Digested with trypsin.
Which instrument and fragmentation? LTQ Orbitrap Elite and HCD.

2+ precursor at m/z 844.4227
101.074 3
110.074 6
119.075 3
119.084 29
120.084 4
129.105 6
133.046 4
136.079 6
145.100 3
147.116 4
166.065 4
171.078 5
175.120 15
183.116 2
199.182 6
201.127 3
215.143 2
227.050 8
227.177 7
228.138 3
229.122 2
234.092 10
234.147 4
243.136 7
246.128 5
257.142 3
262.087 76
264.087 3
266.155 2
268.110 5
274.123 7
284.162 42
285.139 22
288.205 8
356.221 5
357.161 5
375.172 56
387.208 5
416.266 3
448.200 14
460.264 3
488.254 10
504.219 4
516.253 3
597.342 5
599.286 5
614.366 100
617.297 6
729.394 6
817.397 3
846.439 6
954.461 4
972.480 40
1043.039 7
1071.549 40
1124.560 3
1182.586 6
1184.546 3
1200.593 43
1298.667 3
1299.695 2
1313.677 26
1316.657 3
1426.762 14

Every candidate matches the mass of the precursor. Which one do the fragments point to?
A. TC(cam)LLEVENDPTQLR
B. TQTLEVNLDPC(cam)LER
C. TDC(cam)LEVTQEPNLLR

A fits best.

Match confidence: almost certain, 99%
Peak assignments: 175.120 is y1, 199.182 is internal LL-CO, 227.177 is internal LL, 234.092 is a2, 243.136 is internal LE, 246.128 is internal C(cam)L-CO, 262.087 is b2, 274.123 is internal C(cam)L, 288.205 is y2, 356.221 is internal LLE, 357.161 is b3-H2O, 375.172 is b3, 387.208 is internal C(cam)LL, 416.266 is y3, 460.264 is a4, 488.254 is b4, 516.253 is internal C(cam)LLE, 597.342 is y5-NH3, 599.286 is b5-H2O, 614.366 is y5, 617.297 is b5, 729.394 is y6, 954.461 is y8-H2O, 972.480 is y8, 1071.549 is y9, 1182.586 is y10-H2O, 1200.593 is y10, 1313.677 is y11, 1426.762 is y12